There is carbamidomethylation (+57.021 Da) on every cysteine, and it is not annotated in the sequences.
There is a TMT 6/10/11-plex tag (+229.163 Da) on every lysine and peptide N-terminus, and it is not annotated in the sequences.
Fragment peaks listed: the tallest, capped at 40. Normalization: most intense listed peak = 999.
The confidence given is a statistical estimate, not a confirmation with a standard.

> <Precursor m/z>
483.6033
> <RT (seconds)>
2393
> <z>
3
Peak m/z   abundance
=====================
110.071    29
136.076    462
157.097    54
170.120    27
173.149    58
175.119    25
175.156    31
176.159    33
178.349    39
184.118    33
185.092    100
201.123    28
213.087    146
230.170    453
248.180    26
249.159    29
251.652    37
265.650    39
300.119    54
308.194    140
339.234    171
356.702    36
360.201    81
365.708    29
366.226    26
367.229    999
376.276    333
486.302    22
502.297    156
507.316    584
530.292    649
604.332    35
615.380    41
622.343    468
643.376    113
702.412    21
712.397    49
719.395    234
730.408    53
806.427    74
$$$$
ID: HYISPDMK, very high
Formula: C60[13C]8H107N13[15N]2O17S | Share of listed intensity explained: 92% | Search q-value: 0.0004 | Precursor neutral mass: 1447.788 Da | Residues whose order the peaks leave open: none
Annotation: Imm-H (110.071), Imm-Y (136.076), int. SP-CO (157.097), b(1)++ (184.118), int. SP (185.092), int. IS (201.123), int. PD (213.087), whole tag (230.170), b(2)++ (265.650), int. SPD (300.119), a(1) (339.234), b(4)-H2O++ (356.702), y(4)++ (360.201), b(4)++ (365.708), b(1) (367.229), y(1) (376.276), a(2) (502.297), y(2) (507.316), b(2) (530.292), y(3)-H2O (604.332), a(3) (615.380), y(3) (622.343), b(3) (643.376), a(4) (702.412), b(4)-H2O (712.397), y(4) (719.395), b(4) (730.408), y(5) (806.427)

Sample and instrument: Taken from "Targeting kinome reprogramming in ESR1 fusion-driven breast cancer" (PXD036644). Organisms in this study: Homo sapiens and Mus musculus. Cryo-pulverized tumors lysed in 8M urea, LysC/trypsin digested, TMT11 labelled, high-pH RP fractionated (96 to 25 fractions); Fe-NTA phosphopeptide enrichment; Easy-nLC 1200 with Orbitrap Fusion Lumos, HCD. Experimental condition: material: patient-derived xenograft tumor; clinical group: ER-positive breast cancer; fraction: 04. Digested with trypsin. Fragmentation type: HCD.